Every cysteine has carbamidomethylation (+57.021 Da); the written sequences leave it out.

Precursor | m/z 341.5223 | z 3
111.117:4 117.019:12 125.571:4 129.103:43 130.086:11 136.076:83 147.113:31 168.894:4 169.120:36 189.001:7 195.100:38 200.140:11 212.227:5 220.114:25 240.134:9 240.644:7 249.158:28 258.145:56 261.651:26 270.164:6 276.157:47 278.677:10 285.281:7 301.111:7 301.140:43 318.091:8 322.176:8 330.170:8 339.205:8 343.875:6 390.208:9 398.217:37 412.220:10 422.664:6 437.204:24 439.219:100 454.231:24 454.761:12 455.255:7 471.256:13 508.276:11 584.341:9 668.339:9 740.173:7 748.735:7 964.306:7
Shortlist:
#1 NLKDIYEK: 99%
Chemical formula: C46H75N11O15
Error: +0.6 ppm
Share of listed intensity explained: 57%
Taxon: Homo sapiens
Measured neutral mass: 1021.545 Da
Order taken from the database: K3-D4
Fragment ions:
111.117 4 unassigned
117.019 12 unassigned
125.571 4 unassigned
129.103 43 y1-18
130.086 11 y1-17
136.076 83 immonium Y
147.113 31 y1
168.894 4 unassigned
169.120 36 unassigned
189.001 7 unassigned
195.100 38 unassigned
200.140 11 a2
212.227 5 unassigned
220.114 25 y3^2+
240.134 9 unassigned
240.644 7 unassigned
249.158 28 unassigned
258.145 56 y2-18
261.651 26 unassigned
270.164 6 unassigned
276.157 47 y2
278.677 10 unassigned
285.281 7 unassigned
301.111 7 unassigned
301.140 43 unassigned
318.091 8 unassigned
322.176 8 unassigned
330.170 8 unassigned
339.205 8 b3-17
343.875 6 unassigned
390.208 9 unassigned
398.217 37 y6^2+
412.220 10 unassigned
422.664 6 unassigned
437.204 24 unassigned
439.219 100 y3
454.231 24 b4-17
454.761 12 y7^2+
455.255 7 unassigned
471.256 13 b4
508.276 11 unassigned
584.341 9 b5
668.339 9 unassigned
740.173 7 unassigned
748.735 7 unassigned
964.306 7 unassigned

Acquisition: The sample was prepared from Homo sapiens. Digested with trypsin. The technique used to fragment the peptides was HCD.